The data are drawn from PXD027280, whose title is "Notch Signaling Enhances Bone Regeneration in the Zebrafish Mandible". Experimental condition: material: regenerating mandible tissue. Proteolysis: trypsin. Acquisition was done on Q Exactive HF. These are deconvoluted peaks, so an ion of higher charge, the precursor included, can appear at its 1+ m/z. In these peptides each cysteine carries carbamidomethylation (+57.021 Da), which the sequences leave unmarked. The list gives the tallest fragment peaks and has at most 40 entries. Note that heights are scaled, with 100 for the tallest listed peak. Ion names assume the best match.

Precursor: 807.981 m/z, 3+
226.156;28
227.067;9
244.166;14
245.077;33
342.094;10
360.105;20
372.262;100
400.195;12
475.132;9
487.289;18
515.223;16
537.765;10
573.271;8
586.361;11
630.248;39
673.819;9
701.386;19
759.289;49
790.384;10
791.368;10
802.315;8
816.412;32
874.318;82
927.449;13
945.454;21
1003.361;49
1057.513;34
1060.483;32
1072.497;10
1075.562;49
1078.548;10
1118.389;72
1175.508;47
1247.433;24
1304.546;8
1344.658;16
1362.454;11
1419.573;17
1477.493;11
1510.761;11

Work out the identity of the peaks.
y3 +PKK 372.26
y4 +D 487.29
y5 +V 586.36
y6 +D 701.39
y7 +D 816.41
y8 +E 945.45
y9 +D 1060.48
y10 +D 1175.51
y11 +E 1304.55
y12 +D 1419.57
b4 400.20
b5 +D 515.22
b6 +D 630.25
b7 +E 759.29
b8 +D 874.32
b9 +E 1003.36
b10 +D 1118.39
b11 +E 1247.43
b12 +D 1362.45
b13 +D 1477.49
y8-H2O 927.45
p-NH3+++ 802.32
internal-PK 226.16
internal-DE-H2O 227.07
internal-DE 245.08
internal-DDE-H2O 342.09
internal-DDE 360.11
internal-DDDE 475.13

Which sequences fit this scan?
RGADDDEDEDEDDEDDVDPKK, probability 0.99

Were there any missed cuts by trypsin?
It contains 2, located after R1 and K20.